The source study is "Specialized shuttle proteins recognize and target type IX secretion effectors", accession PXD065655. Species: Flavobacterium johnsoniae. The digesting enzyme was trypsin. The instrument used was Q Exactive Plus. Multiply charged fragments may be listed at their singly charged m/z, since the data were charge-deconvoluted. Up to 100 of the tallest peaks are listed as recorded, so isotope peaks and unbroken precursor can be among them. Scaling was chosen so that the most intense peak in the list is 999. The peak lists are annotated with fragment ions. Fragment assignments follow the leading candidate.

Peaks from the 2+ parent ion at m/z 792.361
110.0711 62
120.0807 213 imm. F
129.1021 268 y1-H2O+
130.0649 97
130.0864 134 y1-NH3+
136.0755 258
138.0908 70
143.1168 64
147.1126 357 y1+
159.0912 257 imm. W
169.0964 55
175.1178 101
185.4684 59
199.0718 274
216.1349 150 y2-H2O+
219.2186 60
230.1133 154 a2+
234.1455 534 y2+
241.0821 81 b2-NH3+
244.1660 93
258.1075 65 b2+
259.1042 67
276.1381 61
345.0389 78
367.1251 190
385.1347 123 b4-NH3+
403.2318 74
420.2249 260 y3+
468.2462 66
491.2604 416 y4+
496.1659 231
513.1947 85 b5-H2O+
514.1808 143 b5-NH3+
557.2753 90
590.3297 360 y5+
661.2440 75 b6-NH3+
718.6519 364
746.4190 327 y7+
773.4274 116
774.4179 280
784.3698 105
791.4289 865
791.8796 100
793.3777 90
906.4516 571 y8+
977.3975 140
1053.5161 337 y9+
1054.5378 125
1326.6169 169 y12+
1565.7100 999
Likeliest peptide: QEGSEFC(+57.02)GVVAWSK
Assignment confidence: 0.99
Modified residues: carbamidomethylation on C7 | Molecular formula: C69H102N18O23S | Monoisotopic mass: 1582.7086 Da | Matched intensity: 49% | Cleavages seen: 9 of 13 | Protein: Uncharacterized protein (SAMN05444388_104378, A0A1M5N236) | Order taken from the database: Q1-E2, G3-E5, G8-V9